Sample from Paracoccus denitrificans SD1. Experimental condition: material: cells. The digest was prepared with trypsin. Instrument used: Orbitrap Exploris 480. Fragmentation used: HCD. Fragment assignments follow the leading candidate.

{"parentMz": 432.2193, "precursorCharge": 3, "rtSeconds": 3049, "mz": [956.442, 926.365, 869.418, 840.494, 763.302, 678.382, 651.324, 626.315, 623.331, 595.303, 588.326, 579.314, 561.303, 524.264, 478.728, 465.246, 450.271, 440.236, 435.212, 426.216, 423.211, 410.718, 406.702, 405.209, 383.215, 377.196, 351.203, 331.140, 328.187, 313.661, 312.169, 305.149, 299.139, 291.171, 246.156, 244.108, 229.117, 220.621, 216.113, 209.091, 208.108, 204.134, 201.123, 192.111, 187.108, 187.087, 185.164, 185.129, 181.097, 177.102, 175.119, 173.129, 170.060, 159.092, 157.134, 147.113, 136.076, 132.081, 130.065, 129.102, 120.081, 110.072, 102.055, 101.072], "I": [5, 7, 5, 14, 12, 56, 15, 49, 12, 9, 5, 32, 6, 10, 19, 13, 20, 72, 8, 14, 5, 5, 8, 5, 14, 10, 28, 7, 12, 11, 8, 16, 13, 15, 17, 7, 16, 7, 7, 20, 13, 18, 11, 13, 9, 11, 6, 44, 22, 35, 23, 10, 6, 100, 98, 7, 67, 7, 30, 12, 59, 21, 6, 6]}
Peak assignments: 175.119 = y1+ +R, 246.156 = y2+ +A, 383.215 = y3+ +H, 192.111 = y3++, 440.236 = y4+ +G, 220.621 = y4++, 626.315 = y5+ +W, 313.661 = y5++, 406.702 = y6++ +W, 869.418 = y7+ +G, 435.212 = y7++, 956.442 = y8+ +S, 478.728 = y8++, 423.211 = y4-NH3+, 305.149 = y5-NH3++, 208.108 = b2-H2O+, 209.091 = b2-NH3+, 465.246 = b5-H2O+, 651.324 = b6-H2O+, 101.072 = a1+, 426.216 = p-H2O+++, 331.140 = internal SGW, 110.072 = immonium H, 159.092 = immonium W
Assignment: QPLSGWWGHAR
Estimated confidence: 99%
Molecular formula: C60H83N19O14
Theoretical neutral mass: 1293.6367 Da
Error: -0.5 ppm
Intensity explained: 39%
Bonds covered: 8 of 10
Taxon: Paracoccus denitrificans